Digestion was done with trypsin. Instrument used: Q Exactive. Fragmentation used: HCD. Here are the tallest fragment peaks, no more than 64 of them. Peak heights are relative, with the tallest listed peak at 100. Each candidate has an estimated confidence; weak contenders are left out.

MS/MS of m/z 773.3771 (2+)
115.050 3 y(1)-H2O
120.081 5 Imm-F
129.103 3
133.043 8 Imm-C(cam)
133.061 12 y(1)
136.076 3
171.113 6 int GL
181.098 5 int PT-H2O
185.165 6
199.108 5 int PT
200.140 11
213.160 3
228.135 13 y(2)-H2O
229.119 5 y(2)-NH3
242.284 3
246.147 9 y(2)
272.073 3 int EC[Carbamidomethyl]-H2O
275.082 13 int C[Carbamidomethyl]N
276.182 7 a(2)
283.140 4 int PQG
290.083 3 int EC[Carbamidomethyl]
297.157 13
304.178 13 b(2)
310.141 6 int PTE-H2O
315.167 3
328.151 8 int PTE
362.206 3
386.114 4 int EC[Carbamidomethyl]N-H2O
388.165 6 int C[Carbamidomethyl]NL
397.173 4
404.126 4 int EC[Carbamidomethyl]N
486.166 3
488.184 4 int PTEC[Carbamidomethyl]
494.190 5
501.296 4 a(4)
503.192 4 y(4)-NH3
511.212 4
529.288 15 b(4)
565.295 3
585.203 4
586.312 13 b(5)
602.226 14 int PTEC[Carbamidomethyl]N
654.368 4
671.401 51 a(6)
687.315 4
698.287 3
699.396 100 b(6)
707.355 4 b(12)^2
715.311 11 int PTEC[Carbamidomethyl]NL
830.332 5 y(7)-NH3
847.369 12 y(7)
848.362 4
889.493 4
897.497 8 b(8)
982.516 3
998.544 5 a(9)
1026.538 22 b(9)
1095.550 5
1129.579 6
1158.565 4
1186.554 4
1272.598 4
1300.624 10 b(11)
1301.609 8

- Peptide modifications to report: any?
  Modified: yes (carbamidomethylation on C10).

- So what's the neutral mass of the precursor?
  Neutral mass: 1544.740 Da; formula: (m/z − 1.00728) × 2.

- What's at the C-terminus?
  N (asparagine).

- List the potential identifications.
  RFPQGLPTEC[Carbamidomethyl]NLN
Est. probability: 99%

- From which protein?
  Probable xyloglucan endotransglucosylase/hydrolase protein 12 (XTH12, Q9FKL9, Arabidopsis thaliana), residues 273 to 285 (other genes whose proteins hold it: 2).

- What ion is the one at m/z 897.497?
  It is b(8) at m/z 897.497: the first 8 residues (RFPQGLPT), charge 1+.

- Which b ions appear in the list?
  b2, b4, b5, b6, b8, b9, b11 and b12.